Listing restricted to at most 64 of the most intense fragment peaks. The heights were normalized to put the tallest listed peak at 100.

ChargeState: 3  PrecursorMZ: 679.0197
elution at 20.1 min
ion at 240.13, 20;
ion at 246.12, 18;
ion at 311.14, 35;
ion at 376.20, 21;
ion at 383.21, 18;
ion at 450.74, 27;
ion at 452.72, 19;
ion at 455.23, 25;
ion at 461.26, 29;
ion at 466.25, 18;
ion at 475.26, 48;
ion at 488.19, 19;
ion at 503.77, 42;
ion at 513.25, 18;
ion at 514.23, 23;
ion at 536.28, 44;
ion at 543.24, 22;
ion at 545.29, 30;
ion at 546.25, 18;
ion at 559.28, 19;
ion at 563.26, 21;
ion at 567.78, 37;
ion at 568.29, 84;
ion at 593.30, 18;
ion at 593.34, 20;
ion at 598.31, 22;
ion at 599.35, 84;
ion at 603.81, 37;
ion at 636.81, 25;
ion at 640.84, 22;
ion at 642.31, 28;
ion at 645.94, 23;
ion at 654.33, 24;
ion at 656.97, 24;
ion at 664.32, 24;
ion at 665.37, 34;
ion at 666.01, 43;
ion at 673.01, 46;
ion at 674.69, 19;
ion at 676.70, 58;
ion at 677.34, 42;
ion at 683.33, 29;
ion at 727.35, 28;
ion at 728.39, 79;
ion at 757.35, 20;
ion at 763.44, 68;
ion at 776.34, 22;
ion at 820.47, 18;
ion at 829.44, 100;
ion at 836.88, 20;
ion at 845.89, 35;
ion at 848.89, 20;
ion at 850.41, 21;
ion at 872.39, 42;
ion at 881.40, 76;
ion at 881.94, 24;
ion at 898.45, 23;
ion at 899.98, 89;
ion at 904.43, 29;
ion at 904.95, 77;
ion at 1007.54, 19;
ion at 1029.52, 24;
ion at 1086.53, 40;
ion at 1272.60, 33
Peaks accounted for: 599.35 (y5); 728.39 (y6 +E); 829.44 (y7 +T); 450.74 (y8 2+ +A); 1029.52 (y9 +E); 1086.53 (y10 +G); 1272.60 (y12 +GE); 636.81 (y12 2+); 593.34 (b5); 763.44 (b7 +AV); 820.47 (b8 +G); 475.26 (b9 2+ +E); 503.77 (b10 2+ +G); 568.29 (b11 2+ +E); 603.81 (b12 2+ +A); 654.33 (b13 2+ +T); 677.34 (y13-H2O 2+); 466.25 (b9-H2O 2+); 559.28 (b11-H2O 2+); 673.01 (precursor-H2O 3+)
Interpretation: VKHEVAVGEGEATETTHIK, 0.99
Calculated mass: 2034.0382 Da | Precursor mass error: -0.4 ppm | Matched intensity: 40% | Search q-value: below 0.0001

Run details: The sample was obtained from Arabidopsis thaliana. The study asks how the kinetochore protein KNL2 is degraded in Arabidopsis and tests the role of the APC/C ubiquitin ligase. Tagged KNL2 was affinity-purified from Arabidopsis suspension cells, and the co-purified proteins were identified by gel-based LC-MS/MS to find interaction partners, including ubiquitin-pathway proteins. Conditions of this sample: extract: IgG bead affinity purification, in-gel tryptic digest. The protease here was trypsin. Recorded on maXis.